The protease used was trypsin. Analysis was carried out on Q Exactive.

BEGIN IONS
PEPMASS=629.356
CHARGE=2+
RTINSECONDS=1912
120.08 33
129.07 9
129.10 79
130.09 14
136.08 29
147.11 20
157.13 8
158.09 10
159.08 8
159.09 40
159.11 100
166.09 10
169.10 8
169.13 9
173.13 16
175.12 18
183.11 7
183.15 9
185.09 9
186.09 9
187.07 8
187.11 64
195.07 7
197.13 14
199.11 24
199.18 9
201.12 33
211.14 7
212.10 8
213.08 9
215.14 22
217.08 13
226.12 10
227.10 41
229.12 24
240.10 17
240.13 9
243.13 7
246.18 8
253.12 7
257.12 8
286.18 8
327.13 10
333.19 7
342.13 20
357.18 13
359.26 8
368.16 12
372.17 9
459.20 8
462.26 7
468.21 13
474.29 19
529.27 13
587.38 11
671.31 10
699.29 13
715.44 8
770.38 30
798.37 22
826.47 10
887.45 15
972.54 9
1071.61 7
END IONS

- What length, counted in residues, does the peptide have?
  Length: 11 residues.

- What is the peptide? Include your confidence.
  SVVEQQIDLVK [very strong]

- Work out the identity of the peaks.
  {"y1 +K": 147.11, "y2 +V": 246.18, "y3 +L": 359.26, "y4 +D": 474.29, "y5 +I": 587.38, "y6 +Q": 715.44, "y8 +EQ": 972.54, "y9 +V": 1071.61, "b2 +SV": 187.11, "b3 +V": 286.18, "y1-H2O": 129.10, "y1-NH3": 130.09, "y7-NH3": 826.47, "b2-H2O": 169.10, "a2": 159.11, "int(VEQ)": 357.18}

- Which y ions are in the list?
  y1, y2, y3, y4, y5, y6, y8 and y9.

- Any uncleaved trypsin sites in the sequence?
  Zero.

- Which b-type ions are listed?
  b2 and b3.